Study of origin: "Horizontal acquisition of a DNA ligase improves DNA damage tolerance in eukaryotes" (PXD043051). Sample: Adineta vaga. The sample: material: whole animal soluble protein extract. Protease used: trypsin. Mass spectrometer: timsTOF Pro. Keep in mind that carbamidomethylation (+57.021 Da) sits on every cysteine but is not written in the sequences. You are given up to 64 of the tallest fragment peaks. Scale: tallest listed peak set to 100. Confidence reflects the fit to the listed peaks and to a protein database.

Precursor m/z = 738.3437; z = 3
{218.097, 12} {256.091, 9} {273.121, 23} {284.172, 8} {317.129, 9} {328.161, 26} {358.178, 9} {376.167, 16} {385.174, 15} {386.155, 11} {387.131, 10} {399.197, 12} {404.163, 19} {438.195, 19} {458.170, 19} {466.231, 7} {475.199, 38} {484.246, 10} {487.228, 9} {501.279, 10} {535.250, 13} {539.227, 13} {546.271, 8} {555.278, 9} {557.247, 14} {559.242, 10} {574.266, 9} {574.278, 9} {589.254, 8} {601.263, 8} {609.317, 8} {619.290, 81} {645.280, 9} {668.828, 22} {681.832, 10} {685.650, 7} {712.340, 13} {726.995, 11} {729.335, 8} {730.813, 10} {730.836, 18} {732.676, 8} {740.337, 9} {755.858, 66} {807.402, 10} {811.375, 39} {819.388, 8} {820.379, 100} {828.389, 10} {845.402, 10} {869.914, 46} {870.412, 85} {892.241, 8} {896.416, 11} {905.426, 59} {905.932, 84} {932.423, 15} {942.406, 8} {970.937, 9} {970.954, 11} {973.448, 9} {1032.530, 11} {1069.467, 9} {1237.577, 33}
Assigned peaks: none
Proposed peptide: no peptide assigned